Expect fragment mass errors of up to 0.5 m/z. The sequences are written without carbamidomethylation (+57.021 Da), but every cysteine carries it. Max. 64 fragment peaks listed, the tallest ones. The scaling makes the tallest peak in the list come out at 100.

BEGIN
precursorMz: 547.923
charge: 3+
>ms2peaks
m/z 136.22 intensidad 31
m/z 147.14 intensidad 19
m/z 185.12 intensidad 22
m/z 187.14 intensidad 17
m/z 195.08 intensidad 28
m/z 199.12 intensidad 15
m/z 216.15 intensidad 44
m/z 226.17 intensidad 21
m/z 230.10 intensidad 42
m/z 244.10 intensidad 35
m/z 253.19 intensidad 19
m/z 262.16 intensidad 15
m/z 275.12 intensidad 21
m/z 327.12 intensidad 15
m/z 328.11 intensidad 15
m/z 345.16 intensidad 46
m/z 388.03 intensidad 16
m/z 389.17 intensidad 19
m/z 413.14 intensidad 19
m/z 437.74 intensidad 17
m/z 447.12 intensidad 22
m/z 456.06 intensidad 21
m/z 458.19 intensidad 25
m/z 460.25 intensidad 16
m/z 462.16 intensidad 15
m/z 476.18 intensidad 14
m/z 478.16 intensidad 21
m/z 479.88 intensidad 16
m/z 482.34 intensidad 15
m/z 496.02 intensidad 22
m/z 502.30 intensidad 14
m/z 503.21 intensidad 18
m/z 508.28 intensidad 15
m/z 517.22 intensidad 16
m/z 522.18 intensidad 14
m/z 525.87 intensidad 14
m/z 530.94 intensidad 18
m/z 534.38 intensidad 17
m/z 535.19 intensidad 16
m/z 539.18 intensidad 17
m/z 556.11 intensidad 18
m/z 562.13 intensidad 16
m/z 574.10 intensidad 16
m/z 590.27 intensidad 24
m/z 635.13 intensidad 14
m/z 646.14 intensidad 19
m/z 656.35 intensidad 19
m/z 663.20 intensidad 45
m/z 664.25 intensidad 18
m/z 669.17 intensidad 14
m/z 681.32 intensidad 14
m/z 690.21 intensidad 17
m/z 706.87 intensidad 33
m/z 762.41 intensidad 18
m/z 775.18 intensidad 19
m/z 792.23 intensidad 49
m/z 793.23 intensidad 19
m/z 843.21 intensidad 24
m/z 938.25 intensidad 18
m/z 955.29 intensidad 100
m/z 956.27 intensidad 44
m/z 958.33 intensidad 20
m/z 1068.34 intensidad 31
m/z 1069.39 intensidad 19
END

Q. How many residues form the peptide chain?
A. 13 amino acid residues.

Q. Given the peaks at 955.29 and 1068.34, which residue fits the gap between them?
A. The spacing comes out at 113.05. That corresponds to leucine or isoleucine (L/I), residue mass 113.08.

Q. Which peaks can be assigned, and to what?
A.
955.29	y7
792.23	y6
663.20	y5
956.27	y7 isotope
230.10	b2
706.87	y11++
1068.34	y8
195.08	y3++
478.16	y7++
275.12	y2
1069.39	y8 isotope
793.23	y6 isotope
147.14	y1
646.14	y5-NH3
389.17	y3
656.35	y10++
938.25	y7-NH3
664.25	y5 isotope
556.11	b5-H2O
574.10	b5
669.17	b6-H2O

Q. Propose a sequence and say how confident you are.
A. TQTNEIYENCNKK, 99%

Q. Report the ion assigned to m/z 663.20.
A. That peak, m/z 663.20, is y5: the last 5 residues (NCNKK), charge 1+.

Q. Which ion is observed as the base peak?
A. For m/z 955.29, the assignment is y7: the last 7 residues (YENCNKK), charge 1+.

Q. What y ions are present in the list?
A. y1, y2, y3, y5, y6, y7, y8, y10 and y11.